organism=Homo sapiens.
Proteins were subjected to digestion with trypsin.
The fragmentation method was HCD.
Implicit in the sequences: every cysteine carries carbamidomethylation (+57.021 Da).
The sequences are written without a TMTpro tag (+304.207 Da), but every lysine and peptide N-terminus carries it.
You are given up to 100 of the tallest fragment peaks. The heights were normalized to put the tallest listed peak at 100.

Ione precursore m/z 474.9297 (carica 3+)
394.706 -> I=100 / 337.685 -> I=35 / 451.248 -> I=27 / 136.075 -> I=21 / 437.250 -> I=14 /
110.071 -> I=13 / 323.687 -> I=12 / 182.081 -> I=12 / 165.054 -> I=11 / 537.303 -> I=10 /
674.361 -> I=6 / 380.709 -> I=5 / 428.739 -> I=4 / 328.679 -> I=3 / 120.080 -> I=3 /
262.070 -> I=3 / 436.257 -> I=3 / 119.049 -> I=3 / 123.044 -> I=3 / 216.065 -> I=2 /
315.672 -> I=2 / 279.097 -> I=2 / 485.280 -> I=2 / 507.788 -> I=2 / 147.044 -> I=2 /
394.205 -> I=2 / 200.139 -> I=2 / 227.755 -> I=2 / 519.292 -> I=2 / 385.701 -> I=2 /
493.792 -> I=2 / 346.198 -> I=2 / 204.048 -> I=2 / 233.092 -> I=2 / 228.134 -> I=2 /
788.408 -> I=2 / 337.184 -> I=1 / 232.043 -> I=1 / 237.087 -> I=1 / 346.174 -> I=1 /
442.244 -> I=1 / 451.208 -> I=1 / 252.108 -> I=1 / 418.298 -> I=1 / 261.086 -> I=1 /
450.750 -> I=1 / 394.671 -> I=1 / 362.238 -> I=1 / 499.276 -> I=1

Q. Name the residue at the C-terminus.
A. Tyrosine (Y)

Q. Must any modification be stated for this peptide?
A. No.

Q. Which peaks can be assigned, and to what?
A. imm(H) at 110.07, imm(Y) at 136.08, y1 at 182.08, internal NL-CO at 200.14, internal NL at 228.13, internal HN at 252.11, y2-NH3 at 279.10, b3-H2O 2+ at 328.68, b3 2+ at 337.69, b4-H2O 2+ at 385.70, b4 2+ at 394.71, b1 at 436.26, b5-H2O 2+ at 442.24, b5 2+ at 451.25, b6-NH3 2+ at 499.28, b6 2+ at 507.79, b2-H2O at 519.29, b2 at 537.30, b3 at 674.36, b4 at 788.41

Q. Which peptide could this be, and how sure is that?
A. MTHNLLLNY (prob. 0.99)

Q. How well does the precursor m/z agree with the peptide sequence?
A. Theoretical m/z 474.9293; mass error +0.8 ppm.